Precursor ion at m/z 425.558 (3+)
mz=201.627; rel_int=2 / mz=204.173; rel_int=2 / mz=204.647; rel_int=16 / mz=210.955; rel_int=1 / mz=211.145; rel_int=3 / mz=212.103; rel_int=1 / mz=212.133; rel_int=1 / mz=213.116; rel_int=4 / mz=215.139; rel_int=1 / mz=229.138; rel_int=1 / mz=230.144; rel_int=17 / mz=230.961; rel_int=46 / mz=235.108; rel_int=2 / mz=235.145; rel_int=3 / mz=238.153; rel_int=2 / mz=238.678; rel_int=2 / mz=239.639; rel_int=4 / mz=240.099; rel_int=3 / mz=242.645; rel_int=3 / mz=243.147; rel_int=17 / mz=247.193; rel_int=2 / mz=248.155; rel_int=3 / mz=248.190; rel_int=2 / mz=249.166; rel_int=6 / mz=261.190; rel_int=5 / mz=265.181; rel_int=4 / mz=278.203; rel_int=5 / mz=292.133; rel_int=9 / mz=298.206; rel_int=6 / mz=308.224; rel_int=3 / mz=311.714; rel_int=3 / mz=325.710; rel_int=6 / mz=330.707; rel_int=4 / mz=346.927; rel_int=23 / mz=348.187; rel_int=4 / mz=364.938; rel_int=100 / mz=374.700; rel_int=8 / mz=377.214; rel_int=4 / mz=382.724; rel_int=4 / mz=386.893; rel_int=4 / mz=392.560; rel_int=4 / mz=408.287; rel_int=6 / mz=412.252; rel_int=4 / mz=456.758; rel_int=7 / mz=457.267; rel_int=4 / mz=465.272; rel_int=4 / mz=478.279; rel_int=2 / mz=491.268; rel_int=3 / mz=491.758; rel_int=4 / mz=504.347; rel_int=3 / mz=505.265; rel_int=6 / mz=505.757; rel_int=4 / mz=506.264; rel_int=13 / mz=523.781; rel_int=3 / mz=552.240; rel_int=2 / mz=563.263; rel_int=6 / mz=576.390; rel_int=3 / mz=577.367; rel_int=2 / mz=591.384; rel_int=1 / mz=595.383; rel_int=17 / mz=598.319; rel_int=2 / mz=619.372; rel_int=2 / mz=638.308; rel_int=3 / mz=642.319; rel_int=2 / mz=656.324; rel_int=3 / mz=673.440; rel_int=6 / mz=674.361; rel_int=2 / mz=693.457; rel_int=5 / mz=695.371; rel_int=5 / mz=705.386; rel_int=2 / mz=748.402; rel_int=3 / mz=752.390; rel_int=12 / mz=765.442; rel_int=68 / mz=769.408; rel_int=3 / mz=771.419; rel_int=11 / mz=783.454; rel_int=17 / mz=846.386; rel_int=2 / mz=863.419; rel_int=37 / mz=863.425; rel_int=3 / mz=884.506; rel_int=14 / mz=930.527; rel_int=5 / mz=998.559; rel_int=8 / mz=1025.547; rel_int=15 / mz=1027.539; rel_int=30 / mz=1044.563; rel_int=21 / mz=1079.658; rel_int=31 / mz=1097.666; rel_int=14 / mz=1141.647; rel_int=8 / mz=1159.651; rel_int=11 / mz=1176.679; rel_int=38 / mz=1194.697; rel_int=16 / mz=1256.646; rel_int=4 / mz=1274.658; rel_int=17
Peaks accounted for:
- 265.181: y2 +NK(+4)
- 412.252: y3 +F
- 656.324: y5 +ED
- 769.408: y6 +I
- 506.264: b3 +R(+6)R(+6)T(ph)
- 748.402: b5 +IE
- 374.700: b5++
- 863.419: b6 +D
- 505.757: b7++ +F
- 248.155: y2-NH3
- 638.308: y5-H2O
- 752.390: y6-NH3
- 308.224: b2-NH3
- 408.287: b3-H3PO4
- 204.647: b3-H3PO4++
- 261.190: b4-H3PO4++
- 325.710: b5-H3PO4++
- 765.442: b6-H3PO4
- 846.386: b6-NH3
- 456.758: b7-H3PO4++
- 478.279: a3
Peptide: R(+6)R(+6)T(ph)IEDFNK(+4)
ID confidence: 0.98
Mods: a heavy SILAC label on R1, a heavy SILAC label on R2, phosphorylation on T3 and a SILAC label on K9; Theoretical neutral mass: 1273.6521 Da; Matched intensity: 25%; Bonds covered: 5 of 8; Neutral mass: 1273.652 Da; Residues the ladder does not order: R1-T3, N8-K9

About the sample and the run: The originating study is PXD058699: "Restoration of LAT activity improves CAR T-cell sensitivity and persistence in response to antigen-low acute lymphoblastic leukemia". Origin (species): Homo sapiens. enzyme=trypsin. The measurements were made on Q Exactive HF-X. Charge deconvolution was applied to those fragments whose charge was readable.